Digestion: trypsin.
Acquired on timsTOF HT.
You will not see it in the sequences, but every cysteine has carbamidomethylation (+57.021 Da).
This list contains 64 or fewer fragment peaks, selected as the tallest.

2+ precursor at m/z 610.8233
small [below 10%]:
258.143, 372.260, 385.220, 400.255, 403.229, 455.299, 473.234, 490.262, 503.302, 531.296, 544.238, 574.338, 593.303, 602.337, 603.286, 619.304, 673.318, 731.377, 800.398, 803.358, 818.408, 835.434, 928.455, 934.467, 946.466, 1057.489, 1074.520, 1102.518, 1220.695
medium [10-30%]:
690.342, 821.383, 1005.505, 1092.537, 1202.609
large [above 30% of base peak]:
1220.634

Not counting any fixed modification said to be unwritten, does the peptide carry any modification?
No reportable modification.

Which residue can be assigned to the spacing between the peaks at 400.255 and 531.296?
Difference 131.041, in line with methionine (M) (residue mass 131.040).

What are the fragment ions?
258.143 = y_2-NH3, 372.260 = a_4, 385.220 = y_3-H2O, 400.255 = b_4, 403.229 = y_3, 473.234 = y_4-NH3, 490.262 = y_4, 503.302 = a_5, 531.296 = b_5, 574.338 = a_6, 602.337 = b_6, 619.304 = y_5, 673.318 = y_6-NH3, 690.342 = y_6, 731.377 = b_7, 800.398 = b_8-H2O, 818.408 = b_8, 821.383 = y_7, 928.455 = b_9-H2O, 934.467 = y_8, 946.466 = b_9, 1005.505 = y_9, 1057.489 = b_10-NH3, 1074.520 = b_10, 1092.537 = y_10, 1220.634 = parent

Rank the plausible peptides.
KSALMAESQQK (prob. 0.99)